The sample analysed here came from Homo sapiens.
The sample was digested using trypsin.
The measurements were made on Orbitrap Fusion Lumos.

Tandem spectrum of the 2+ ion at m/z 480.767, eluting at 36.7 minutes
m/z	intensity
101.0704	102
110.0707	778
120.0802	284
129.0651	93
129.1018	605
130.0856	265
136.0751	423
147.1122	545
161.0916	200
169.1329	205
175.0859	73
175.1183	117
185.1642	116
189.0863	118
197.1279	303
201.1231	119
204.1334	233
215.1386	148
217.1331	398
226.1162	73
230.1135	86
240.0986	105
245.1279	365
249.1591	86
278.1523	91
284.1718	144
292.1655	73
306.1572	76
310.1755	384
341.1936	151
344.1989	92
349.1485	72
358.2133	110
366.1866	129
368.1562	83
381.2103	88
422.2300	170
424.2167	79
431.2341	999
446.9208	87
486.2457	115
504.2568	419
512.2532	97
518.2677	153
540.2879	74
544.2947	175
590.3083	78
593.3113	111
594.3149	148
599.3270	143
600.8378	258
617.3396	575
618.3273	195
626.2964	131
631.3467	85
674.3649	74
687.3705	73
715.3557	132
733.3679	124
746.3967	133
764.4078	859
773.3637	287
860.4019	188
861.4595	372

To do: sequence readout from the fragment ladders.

A neutral mass of 959.519 Da follows from the precursor at m/z 480.767 with charge 2+.

y ions, from the C-terminus, starting at water plus a proton (19.018):
y1 147.1122: +128.0944 = K
y2 284.1718: +137.0596 = H
y3 341.1936: +57.0218 = G
y4 504.2568: +163.0632 = Y
y5 617.3396: +113.0828 = L/I
y6 764.4078: +147.0682 = F
y7 861.4595: +97.0517 = P
From the last y ion up to MH+: 99.07 = V

b series, read from the N-terminus, beginning at a proton (1.007):
b2 197.1279: +196.1206 = a mass that would fit P + V
b3 344.1989: +147.0710 = F

The matched peptide is VPFIYGHK, calculated mass 959.523 Da. The ladders do not distinguish L from I.

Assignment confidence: 99%
Fragment assignments: imm. H 110.0707, imm. F 120.0802, y1-H2O 129.1018, y1-NH3 130.0856, imm. Y 136.0751, y1 147.1122, a2 169.1329, b2 197.1279, internal PF-CO 217.1331, internal PF 245.1279, y2 284.1718, y3 341.1936, b3 344.1989, internal PFI 358.2133, y7²⁺ 431.2341, y4-H2O 486.2457, y4 504.2568, y5 617.3396, internal PFIYGH 715.3557, y6 764.4078, y7 861.4595